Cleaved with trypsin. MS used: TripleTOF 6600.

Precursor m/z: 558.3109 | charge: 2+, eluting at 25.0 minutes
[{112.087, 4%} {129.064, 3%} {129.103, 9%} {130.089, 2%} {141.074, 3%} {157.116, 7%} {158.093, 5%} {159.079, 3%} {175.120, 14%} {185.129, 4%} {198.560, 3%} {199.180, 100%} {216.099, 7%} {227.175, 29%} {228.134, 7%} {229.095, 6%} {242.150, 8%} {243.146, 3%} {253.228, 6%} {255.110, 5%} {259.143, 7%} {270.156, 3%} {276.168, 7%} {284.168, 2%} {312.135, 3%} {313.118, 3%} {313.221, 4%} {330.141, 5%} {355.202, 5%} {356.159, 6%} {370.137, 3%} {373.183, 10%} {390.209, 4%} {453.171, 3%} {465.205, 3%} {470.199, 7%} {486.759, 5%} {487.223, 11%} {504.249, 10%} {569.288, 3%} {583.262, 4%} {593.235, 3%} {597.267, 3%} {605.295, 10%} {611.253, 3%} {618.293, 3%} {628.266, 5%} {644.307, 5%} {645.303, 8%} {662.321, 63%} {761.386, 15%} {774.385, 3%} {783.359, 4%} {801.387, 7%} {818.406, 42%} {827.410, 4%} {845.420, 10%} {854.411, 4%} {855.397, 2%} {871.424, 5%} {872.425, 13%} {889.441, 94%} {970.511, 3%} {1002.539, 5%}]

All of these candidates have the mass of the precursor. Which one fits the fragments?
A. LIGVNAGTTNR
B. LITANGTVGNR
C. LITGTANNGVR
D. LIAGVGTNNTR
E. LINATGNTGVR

D, sequence LIAGVGTNNTR. How many b and y ions does each candidate match? 5 for A, 4 for B, 4 for C, 11 for D and 4 for E.

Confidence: 0.99
What each peak is: 175.120 y1, 276.168 y2, 390.209 y3, 504.249 y4, 605.295 y5, 662.321 y6, 761.386 y7, 818.406 y8, 889.441 y9, 1002.539 y10, 227.175 b2, 158.093 y1-NH3, 259.143 y2-NH3, 373.183 y3-NH3, 487.223 y4-NH3, 644.307 y6-H2O, 645.303 y6-NH3, 801.387 y8-NH3, 871.424 y9-H2O, 872.425 y9-NH3, 199.180 a2, 129.064 internal-AG, 185.129 internal-IA, 216.099 internal-TN, 228.134 internal-AGV, 242.150 internal-IAG, 330.141 internal-TNN, 112.087 imm R-NH3